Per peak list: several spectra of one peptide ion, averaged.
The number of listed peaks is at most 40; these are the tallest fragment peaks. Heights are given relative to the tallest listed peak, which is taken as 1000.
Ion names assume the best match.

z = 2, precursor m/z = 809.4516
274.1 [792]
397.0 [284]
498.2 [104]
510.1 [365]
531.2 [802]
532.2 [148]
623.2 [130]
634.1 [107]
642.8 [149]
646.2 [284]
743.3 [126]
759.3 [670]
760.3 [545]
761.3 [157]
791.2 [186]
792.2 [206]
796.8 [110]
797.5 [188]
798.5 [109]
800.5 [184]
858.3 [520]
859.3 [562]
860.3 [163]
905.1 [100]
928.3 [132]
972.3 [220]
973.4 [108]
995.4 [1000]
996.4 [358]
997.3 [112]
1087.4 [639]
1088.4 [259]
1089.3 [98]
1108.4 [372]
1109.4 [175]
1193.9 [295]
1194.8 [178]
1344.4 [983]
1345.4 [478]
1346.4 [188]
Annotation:
m/z 274.1: y2
m/z 397.0: b4
m/z 498.2: y9++
m/z 510.1: b5
m/z 531.2: y5
m/z 532.2: y5 isotope
m/z 623.2: b6
m/z 646.2: y6
m/z 743.3: b7-NH3
m/z 759.3: y7
m/z 800.5: parent-H2O++
m/z 858.3: y8
m/z 859.3: b8
m/z 860.3: b8 isotope
m/z 972.3: b9
m/z 973.4: b9 isotope
m/z 995.4: y9
m/z 996.4: y9 isotope
m/z 1087.4: b10
m/z 1088.4: b10 isotope
m/z 1108.4: y10
m/z 1109.4: y10 isotope
m/z 1344.4: b13
m/z 1345.4: b13 isotope
Rank 1: Q(pyro)ATLLLHVIDAADVR
ID confidence: 99%
Other possibilities: n/a
Elemental formula: C72H120N20O22
Calculated monoisotopic mass: 1616.8886 Da
Share of listed intensity explained: 77%
Bonds covered: 8 of 14
Order taken from the database: Q1-L4, A11-D13, V14-R15

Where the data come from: Species: Escherichia coli. Fragmentation was done with CID. MS2 resolution: low (0.5 m/z tolerance).